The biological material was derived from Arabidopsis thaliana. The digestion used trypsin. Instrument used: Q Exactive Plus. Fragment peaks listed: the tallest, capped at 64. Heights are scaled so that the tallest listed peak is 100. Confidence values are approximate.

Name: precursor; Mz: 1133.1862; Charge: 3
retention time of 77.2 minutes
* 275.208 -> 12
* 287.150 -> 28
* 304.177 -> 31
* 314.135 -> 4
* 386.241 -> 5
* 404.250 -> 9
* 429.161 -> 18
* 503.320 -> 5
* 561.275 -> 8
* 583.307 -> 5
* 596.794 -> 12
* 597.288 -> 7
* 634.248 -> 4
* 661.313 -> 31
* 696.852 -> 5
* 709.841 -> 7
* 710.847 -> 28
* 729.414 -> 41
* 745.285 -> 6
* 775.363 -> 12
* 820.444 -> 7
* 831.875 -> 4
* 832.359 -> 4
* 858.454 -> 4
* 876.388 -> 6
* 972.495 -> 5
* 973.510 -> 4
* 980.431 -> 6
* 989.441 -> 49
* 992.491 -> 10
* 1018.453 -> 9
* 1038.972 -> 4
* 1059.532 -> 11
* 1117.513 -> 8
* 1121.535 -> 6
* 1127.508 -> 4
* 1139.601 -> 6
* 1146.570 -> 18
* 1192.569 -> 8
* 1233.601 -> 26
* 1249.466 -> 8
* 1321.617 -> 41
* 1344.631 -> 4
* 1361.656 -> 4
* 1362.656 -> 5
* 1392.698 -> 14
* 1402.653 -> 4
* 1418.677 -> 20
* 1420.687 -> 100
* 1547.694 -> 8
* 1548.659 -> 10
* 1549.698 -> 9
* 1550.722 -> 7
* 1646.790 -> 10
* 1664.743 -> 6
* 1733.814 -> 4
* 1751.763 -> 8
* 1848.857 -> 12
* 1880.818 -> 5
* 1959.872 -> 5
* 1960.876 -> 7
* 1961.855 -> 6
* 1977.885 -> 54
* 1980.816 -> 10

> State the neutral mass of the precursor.
The calculation (m/z − 1.00728) × 3 returns 3396.537 Da.

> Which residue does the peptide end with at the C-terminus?
Lysine, K.

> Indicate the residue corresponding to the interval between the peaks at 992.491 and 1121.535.
Spacing 129.044 -> glutamate (E), residue mass 129.043.

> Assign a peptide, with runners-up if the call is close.
1. FRPPPPQGDEAEVPESDMGQSSSNEPEVEKK, very high, 99%

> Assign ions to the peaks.
275.208: y2 +KK
404.250: y3 +E
503.320: y4 +V
729.414: y6 +PE
858.454: y7 +E
972.495: y8 +N
1059.532: y9 +S
1146.570: y10 +S
1233.601: y11 +S
1361.656: y12 +Q
1418.677: y13 +G
709.841: y13^2
775.363: y14^2 +M
1664.743: y15 +D
1751.763: y16 +S
876.388: y16^2
1880.818: y17 +E
1977.885: y18 +P
989.441: y18^2
1038.972: y19^2 +V
1547.694: y29^2
304.177: b2 +FR
820.444: b7
992.491: b9 +GD
1121.535: b10 +E
561.275: b10^2
1192.569: b11 +A
596.794: b11^2
1321.617: b12 +E
661.313: b12^2
1420.687: b13 +V
710.847: b13^2
1646.790: b15 +PE
1733.814: b16 +S
1848.857: b17 +D
386.241: y3-H2O
1344.631: y12-NH3
1959.872: y18-H2O
980.431: y18-H2O^2
287.150: b2-NH3
1961.855: b18-H2O
1392.698: a13
1127.508: parent-NH3^3
314.135: internal-PES
429.161: internal-PESD
583.307: internal-PEVEK
1362.656: y12 13C
1960.876: y18-H2O 13C

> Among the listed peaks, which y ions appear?
y2, y3, y4, y6, y7, y8, y9, y10, y11, y12, y13, y14, y15, y16, y17, y18, y19 and y29.

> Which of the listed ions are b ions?
b2, b7, b9, b10, b11, b12, b13, b15, b16 and b17.

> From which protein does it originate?
Hsp70-Hsp90 organizing protein 1 (HOP1, Q9LNB6), residues 190 to 220.